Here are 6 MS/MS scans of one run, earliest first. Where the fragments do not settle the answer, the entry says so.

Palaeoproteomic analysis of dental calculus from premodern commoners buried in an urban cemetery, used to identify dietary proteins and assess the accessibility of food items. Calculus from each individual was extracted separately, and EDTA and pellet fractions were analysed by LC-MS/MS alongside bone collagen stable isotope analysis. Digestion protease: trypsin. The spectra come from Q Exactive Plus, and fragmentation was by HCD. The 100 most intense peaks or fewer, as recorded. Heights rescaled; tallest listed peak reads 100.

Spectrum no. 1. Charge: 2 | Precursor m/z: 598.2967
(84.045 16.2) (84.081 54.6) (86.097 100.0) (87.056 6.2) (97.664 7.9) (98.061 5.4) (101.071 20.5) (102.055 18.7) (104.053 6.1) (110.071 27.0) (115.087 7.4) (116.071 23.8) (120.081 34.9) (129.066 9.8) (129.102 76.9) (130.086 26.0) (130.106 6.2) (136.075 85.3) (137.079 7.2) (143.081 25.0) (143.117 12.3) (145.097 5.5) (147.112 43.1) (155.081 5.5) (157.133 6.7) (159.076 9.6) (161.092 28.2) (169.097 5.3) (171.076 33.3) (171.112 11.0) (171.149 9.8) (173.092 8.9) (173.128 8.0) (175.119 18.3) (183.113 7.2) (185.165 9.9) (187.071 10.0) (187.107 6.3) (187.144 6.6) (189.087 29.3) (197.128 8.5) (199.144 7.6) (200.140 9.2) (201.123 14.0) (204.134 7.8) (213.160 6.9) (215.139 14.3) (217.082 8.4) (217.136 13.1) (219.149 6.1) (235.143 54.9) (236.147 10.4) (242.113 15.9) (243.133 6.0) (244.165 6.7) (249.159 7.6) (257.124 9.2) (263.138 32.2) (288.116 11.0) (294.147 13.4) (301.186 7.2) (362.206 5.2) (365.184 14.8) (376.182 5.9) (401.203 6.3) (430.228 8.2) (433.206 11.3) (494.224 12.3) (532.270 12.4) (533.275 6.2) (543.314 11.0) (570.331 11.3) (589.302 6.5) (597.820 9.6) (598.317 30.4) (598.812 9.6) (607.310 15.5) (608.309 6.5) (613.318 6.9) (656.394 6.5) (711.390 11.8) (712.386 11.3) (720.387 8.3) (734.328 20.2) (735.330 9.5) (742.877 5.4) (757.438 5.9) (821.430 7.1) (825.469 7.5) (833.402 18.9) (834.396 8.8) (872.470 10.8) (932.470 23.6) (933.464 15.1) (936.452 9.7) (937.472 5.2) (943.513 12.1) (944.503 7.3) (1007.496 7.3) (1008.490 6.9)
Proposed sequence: STADTLIEAM(ox)K - 99%
Theoretical neutral mass: 1194.5802 Da
Intensity explained: 42%
Fragment annotation: immonium E-H2O (84.045) | immonium K-NH3 (84.081) | immonium L/I (86.097) | immonium E (102.055) | immonium M (104.053) | y1-H2O (129.102) | y1-NH3 (130.086) | y1-H2O isotope (130.106) | y1 (147.112) | a2 (161.092) | b2-H2O (171.076) | b2 (189.087) | b3-H2O (242.113) | internal-TAD (288.116) | y2 (294.147) | y3-CH4SO (301.186) | y3 (365.184) | internal-ADTL (401.203) | y4-CH4SO (430.228) | y4 (494.224) | y5-CH4SO (543.314) | precursor-H2O^2+ (589.302) | y5 (607.310) | y5 isotope (608.309) | y6-CH4SO (656.394) | y6 (720.387) | y7-CH4SO (757.438) | y7 (821.430) | y8-CH4SO (872.470) | y8 (936.452) | y9-CH4SO (943.513) | y9 (1007.496) | y9 isotope (1008.490)

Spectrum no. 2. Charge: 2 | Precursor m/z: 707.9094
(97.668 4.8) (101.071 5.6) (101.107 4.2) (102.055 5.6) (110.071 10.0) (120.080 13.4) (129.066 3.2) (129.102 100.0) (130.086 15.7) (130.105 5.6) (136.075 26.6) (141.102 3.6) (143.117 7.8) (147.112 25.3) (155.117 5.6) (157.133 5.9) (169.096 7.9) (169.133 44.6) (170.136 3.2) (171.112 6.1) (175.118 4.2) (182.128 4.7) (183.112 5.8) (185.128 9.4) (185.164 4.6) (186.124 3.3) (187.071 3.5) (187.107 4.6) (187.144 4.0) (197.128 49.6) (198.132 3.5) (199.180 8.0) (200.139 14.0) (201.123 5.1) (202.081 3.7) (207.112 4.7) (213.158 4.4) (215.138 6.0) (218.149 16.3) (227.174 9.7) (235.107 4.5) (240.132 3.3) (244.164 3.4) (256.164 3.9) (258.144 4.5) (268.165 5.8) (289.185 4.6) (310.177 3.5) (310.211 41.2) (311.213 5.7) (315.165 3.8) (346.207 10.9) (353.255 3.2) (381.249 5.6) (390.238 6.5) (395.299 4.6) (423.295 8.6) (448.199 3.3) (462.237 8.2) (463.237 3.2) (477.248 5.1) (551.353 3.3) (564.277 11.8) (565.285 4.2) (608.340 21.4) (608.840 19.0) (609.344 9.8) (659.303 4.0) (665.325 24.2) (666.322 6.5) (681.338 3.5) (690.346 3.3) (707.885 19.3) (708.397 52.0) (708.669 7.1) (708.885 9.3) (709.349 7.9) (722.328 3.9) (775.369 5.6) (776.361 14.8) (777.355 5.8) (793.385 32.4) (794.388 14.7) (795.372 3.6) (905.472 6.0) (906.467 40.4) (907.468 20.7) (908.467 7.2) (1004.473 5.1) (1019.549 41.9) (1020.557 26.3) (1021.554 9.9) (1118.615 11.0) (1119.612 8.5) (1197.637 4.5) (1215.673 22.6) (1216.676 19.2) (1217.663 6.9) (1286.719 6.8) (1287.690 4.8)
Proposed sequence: KAPVLIQTSMGAAK - 99%
Theoretical neutral mass: 1413.8014 Da
Intensity explained: 58%
Fragment annotation: immonium Q (101.071) | a1 (101.107) | y1-H2O (129.102) | y1-NH3 (130.086) | y1-H2O isotope (130.105) | y1 (147.112) | b2-H2O (182.128) | b2-NH3 (183.112) | b2 (200.139) | y2-NH3 (201.123) | y2 (218.149) | internal-APV (268.165) | y3 (289.185) | internal-PVL (310.211) | internal-PVL isotope (311.213) | y4 (346.207) | internal-APVL (381.249) | internal-PVLI (423.295) | y5 (477.248) | internal-PVLIQ (551.353) | y6 (564.277) | y6 isotope (565.285) | y12^2+ (608.340) | y12^2+ isotope (608.840) | y12^2+ 2nd isotope (609.344) | y7 (665.325) | y8-H2O (775.369) | y8-NH3 (776.361) | y8 (793.385) | y8 isotope (794.388) | y9 (906.467) | y9 isotope (907.468) | y9 2nd isotope (908.467) | y10 (1019.549) | y10 isotope (1020.557) | y10 2nd isotope (1021.554) | y11 (1118.615) | y11 isotope (1119.612) | y12 (1215.673) | y12 isotope (1216.676) | y13 (1286.719)

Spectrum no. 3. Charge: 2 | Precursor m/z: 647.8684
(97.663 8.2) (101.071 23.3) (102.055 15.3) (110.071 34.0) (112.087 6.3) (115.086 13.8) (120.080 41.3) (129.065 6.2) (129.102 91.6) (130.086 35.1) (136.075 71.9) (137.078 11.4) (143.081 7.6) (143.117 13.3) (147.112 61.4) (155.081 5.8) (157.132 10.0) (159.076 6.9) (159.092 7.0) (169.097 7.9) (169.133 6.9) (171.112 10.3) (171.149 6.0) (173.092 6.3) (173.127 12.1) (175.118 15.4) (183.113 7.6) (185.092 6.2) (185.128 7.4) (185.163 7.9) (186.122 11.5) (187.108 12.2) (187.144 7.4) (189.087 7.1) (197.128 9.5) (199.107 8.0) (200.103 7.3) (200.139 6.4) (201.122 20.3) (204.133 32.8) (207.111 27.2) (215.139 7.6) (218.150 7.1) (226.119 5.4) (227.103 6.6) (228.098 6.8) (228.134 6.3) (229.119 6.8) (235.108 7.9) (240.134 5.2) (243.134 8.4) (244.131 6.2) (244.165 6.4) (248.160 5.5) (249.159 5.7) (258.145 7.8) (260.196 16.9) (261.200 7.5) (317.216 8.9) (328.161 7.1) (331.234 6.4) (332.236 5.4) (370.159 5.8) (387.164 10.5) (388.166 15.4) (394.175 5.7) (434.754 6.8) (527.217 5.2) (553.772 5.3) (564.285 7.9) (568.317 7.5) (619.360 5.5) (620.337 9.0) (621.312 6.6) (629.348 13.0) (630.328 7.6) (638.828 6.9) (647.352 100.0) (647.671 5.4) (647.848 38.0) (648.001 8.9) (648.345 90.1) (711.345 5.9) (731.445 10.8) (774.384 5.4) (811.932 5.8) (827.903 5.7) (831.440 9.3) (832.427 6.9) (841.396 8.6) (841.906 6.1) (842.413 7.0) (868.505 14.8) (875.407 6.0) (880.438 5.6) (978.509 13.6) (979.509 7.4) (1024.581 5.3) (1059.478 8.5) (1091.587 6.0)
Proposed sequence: AAQGVHGPLFIGK - 99%
Theoretical neutral mass: 1293.7194 Da
Intensity explained: 35%
Fragment annotation: immonium Q (101.071) | immonium H (110.071) | a2 (115.086) | immonium F (120.080) | y1-H2O (129.102) | y1-NH3 (130.086) | b2 (143.081) | y1 (147.112) | y2-H2O (186.122) | y2-NH3 (187.108) | y2 (204.133) | y3 (317.216) | b4 (328.161) | y8^2+ (434.754) | b6 (564.285) | y11-NH3^2+ (568.317) | b7 (621.312) | y7 (731.445) | b9 (831.440) | y8 (868.505) | b10 (978.509) | b10 isotope (979.509) | y10 (1024.581) | b11 (1091.587)

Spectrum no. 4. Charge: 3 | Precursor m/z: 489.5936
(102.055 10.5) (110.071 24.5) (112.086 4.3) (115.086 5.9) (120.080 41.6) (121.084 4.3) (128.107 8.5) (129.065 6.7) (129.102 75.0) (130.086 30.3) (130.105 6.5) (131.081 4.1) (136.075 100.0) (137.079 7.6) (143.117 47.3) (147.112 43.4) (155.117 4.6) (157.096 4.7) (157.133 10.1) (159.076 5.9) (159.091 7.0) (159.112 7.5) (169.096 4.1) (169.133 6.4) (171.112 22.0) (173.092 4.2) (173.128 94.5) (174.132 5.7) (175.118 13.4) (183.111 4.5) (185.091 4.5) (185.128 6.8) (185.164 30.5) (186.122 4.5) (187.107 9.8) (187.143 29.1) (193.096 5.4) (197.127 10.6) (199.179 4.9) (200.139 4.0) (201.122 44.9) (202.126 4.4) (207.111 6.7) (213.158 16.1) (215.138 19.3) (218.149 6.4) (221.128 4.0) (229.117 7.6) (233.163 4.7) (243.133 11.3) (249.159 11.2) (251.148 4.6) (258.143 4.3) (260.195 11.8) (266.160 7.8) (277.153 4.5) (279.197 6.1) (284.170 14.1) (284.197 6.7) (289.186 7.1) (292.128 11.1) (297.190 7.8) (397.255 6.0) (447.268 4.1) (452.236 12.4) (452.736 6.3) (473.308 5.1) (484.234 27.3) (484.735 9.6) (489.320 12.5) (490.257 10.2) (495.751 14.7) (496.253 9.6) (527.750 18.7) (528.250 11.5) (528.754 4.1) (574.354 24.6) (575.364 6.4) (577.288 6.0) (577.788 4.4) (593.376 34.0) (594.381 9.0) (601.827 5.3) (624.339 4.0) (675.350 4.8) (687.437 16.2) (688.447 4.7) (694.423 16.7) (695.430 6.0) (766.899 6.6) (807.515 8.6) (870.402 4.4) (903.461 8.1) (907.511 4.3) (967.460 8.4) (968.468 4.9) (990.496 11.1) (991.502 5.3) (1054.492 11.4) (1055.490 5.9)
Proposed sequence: TVLVSPFDRSAM(ox)K - 50%; or TVIVSPFDRSAM(ox)K - 50%
The I/L forms fit the peaks equally well.
Fragment annotation (first sequence): immonium R-NH3 (112.086) | immonium F (120.080) | immonium F isotope (121.084) | y1-H2O (129.102) | y1-NH3 (130.086) | y1-H2O isotope (130.105) | y1 (147.112) | a2 (173.128) | a2 isotope (174.132) | b2-H2O (183.111) | b2 (201.122) | b2 isotope (202.126) | y8-CH4SO^2+ (452.236) | y8-CH4SO^2+ isotope (452.736) | y8^2+ (484.234) | y8^2+ isotope (484.735) | y9-CH4SO^2+ (495.751) | y9-CH4SO^2+ isotope (496.253) | y9^2+ (527.750) | y9^2+ isotope (528.250) | y9^2+ 2nd isotope (528.754) | y10^2+ (577.288) | y10^2+ isotope (577.788) | y7 (870.402) | y8-CH4SO (903.461) | y8 (967.460) | y8 isotope (968.468) | y9-CH4SO (990.496) | y9-CH4SO isotope (991.502) | y9 (1054.492) | y9 isotope (1055.490)
Apparently also in the isolation window: GLLTPVIHK, charge 2, m/z 489.31; its peaks: b2 (171.112) | y2 (284.170) | b3 (284.197) | y3 (397.255) | y5 (593.376) | y6 (694.423)

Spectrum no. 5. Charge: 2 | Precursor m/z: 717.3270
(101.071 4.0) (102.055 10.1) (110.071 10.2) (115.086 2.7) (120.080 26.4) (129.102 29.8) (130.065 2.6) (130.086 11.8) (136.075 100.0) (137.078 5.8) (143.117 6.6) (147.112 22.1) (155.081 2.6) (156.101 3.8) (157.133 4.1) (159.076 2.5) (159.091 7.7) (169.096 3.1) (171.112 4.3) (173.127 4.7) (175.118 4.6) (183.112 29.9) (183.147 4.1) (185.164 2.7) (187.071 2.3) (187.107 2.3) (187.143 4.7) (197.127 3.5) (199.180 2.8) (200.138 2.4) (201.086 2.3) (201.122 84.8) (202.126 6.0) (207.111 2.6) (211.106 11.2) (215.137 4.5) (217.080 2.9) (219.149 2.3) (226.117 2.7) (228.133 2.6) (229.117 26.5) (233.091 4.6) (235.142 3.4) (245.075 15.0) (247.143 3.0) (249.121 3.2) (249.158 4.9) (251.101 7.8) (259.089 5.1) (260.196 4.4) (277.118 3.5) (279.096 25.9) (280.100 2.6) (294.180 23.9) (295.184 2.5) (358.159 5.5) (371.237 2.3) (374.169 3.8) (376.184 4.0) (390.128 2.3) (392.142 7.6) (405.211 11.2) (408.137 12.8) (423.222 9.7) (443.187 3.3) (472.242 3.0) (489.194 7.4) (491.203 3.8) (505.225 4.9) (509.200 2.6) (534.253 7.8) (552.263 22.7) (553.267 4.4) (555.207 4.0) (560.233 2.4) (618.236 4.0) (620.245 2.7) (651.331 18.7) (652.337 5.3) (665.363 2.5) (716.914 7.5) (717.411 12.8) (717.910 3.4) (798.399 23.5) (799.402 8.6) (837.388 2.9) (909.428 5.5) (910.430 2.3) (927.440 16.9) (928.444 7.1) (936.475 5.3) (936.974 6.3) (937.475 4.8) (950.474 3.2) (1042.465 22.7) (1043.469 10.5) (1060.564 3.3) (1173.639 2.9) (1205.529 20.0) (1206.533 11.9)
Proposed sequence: EVYDEFVEEFK - 99%
Theoretical neutral mass: 1432.6398 Da
Intensity explained: 76%
Fragment annotation: a1 (102.055) | immonium F (120.080) | y1-H2O (129.102) | y1-NH3 (130.086) | immonium Y (136.075) | immonium Y isotope (137.078) | y1 (147.112) | a2 (201.122) | a2 isotope (202.126) | b2-H2O (211.106) | internal-DE-CO (217.080) | internal-FV-CO (219.149) | b2 (229.117) | internal-DE (245.075) | internal-FV (247.143) | internal-EF-CO (249.121) | internal-YD-CO (251.101) | internal-EE (259.089) | internal-EF (277.118) | internal-YD (279.096) | internal-YD isotope (280.100) | y2 (294.180) | y2 isotope (295.184) | internal-VEE (358.159) | b3-H2O (374.169) | internal-EFV (376.184) | internal-YDE-H2O (390.128) | internal-DEF (392.142) | y3-H2O (405.211) | internal-YDE (408.137) | y3 (423.222) | b4-H2O (489.194) | internal-EFVE (505.225) | y4-H2O (534.253) | y4 (552.263) | y4 isotope (553.267) | internal-YDEF (555.207) | b5-H2O (618.236) | y5 (651.331) | y5 isotope (652.337) | y6 (798.399) | y6 isotope (799.402) | y7-H2O (909.428) | y7-H2O isotope (910.430) | y7 (927.440) | y7 isotope (928.444) | y8 (1042.465) | y8 isotope (1043.469) | y9 (1205.529) | y9 isotope (1206.533)

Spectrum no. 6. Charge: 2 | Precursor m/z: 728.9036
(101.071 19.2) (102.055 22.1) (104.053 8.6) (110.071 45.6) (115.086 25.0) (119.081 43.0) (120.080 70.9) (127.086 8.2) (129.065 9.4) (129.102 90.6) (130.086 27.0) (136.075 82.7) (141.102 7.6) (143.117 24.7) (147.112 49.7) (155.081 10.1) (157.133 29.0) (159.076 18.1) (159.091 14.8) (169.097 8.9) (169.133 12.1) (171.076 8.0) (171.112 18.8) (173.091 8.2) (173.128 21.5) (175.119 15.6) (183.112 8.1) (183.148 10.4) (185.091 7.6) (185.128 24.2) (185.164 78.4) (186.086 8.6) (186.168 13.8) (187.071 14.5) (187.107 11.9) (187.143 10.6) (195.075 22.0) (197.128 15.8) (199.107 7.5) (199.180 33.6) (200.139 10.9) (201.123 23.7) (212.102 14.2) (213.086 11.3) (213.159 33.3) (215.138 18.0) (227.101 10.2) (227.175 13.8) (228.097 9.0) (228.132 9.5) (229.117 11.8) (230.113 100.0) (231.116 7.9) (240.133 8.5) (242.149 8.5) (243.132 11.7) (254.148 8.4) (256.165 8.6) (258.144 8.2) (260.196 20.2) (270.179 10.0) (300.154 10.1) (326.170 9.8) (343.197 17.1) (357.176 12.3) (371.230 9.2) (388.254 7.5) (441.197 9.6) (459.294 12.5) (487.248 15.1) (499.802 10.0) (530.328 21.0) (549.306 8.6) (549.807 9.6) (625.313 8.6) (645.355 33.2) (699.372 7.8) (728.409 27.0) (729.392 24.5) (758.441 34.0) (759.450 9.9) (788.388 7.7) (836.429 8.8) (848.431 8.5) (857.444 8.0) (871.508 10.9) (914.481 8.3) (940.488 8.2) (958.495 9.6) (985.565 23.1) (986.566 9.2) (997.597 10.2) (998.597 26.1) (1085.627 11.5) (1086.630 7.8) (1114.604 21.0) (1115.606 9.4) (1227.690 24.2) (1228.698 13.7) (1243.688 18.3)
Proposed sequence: TQLENLIDAAQLK - 99%
Theoretical neutral mass: 1455.7933 Da
Intensity explained: 34%
Fragment annotation: immonium Q (101.071) | immonium E (102.055) | y1-H2O (129.102) | y1-NH3 (130.086) | y1 (147.112) | b2-H2O (212.102) | b2-NH3 (213.086) | b2 (230.113) | b2 isotope (231.116) | y2 (260.196) | internal-IDA (300.154) | b3-NH3 (326.170) | b3 (343.197) | internal-LEN (357.176) | y3-NH3 (371.230) | y3 (388.254) | y4 (459.294) | y5 (530.328) | y6 (645.355) | y7 (758.441) | y7 isotope (759.450) | y9 (985.565) | y9 isotope (986.566) | y10 (1114.604) | y10 isotope (1115.606) | y11 (1227.690) | y11 isotope (1228.698)